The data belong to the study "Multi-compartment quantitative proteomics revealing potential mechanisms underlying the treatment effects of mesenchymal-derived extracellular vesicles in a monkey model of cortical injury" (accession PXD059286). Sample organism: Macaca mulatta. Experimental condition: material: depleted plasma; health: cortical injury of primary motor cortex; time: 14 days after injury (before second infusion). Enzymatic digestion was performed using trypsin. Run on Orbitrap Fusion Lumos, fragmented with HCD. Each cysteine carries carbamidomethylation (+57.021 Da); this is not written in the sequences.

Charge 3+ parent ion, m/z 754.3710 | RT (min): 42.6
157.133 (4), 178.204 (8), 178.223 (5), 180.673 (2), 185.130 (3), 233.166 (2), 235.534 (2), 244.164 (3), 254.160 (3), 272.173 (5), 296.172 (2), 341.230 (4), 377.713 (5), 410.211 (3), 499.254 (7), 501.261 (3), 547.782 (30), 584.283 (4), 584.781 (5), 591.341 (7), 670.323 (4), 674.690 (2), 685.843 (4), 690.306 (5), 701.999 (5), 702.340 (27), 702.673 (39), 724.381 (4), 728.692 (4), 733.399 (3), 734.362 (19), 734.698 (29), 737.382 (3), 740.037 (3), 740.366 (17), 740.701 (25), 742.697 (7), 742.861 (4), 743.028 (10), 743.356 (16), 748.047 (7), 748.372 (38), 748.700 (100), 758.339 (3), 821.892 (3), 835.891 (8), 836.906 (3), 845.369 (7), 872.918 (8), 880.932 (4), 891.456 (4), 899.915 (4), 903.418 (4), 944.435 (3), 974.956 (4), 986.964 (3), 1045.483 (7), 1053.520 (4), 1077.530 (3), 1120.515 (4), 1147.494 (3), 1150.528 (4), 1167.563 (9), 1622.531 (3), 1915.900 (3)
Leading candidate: AIRCPRPQDFENGEYRPR
Estimated confidence: very strong
Mods: only the fixed ones; Mass error: -0.4 ppm; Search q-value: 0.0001; Measured neutral mass: 2260.091 Da; Stretches of unproven order: A1-I2, P5-R6, P7-D9, F10-E11, G13-E14, Y15-R16, P17-R18
What each peak is: 272.173 (y2); 591.341 (y4); 296.172 (y4++); 891.456 (y7); 1167.563 (y9); 584.283 (y9++); 880.932 (y14++); 185.130 (b2); 341.230 (b3); 501.261 (b4); 377.713 (b6++); 547.782 (b9++); 685.843 (b11++); 742.861 (b12++); 835.891 (b14++); 254.160 (y2-H2O); 1150.528 (y9-NH3); 737.382 (b6-NH3); 1077.530 (b9-NH3); 986.964 (b16-NH3++); 157.133 (a2); 748.372 (parent-H2O+++); 748.700 (parent-NH3+++); 584.781 (y9++ M+1)